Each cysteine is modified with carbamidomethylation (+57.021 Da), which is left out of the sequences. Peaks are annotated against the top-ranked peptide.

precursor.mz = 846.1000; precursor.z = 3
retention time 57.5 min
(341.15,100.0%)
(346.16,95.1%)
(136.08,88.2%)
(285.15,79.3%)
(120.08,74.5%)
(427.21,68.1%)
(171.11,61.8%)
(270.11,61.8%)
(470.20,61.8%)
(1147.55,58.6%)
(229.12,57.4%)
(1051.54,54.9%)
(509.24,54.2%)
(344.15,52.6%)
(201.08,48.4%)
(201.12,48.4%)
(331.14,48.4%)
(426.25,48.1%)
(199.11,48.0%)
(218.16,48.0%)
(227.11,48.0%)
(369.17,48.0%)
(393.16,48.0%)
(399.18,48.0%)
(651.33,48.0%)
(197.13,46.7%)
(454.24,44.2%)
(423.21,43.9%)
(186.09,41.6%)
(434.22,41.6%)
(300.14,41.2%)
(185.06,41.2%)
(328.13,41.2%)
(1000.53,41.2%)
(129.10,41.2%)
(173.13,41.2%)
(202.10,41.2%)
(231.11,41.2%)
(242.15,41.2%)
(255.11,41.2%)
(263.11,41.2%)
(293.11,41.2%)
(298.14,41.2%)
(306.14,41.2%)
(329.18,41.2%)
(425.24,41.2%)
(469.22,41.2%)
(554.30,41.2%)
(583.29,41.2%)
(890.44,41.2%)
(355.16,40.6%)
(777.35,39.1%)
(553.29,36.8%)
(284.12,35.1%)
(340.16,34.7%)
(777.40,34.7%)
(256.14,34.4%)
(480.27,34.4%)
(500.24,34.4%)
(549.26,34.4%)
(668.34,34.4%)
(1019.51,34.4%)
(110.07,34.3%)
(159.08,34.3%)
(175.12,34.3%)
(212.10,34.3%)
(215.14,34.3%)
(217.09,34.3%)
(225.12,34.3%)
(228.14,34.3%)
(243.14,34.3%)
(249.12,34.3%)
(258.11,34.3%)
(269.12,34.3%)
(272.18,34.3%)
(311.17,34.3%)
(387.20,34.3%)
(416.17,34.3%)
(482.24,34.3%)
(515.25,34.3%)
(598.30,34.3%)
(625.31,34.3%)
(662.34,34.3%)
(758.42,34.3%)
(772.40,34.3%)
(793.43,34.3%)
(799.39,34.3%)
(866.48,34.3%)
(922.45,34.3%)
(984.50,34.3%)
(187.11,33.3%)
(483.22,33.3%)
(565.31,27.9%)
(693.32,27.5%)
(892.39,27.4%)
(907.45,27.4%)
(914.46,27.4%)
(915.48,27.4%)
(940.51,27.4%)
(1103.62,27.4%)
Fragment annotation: 434.22 (y4), 549.26 (y5 +D), 662.34 (y6 +L), 777.35 (y7 +D), 890.44 (y8 +L), 1147.55 (y10 +QE), 201.12 (b2 +LS), 329.18 (b3 +Q), 892.39 (b8), 129.10 (y1-H2O), 311.17 (b3-H2O), 173.13 (a2), 136.08 (imm(Y))
Top candidate: LSQAAEEYLITGLQELDLDSEAK
Probability: 0.90
Theoretical neutral mass: 2535.2592 Da
Error: +7.5 ppm
Bonds covered: 9 of 22
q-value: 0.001
Protein's organism: Oryctolagus cuniculus
Measured neutral mass: 2535.278 Da

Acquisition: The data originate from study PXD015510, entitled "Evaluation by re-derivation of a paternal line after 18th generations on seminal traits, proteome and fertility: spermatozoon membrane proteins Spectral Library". Sample: Oryctolagus cuniculus cuniculus. Sample conditions: strain: paternal line R; material: spermatozoa. The sample was digested using trypsin. Spectra from TripleTOF 5600.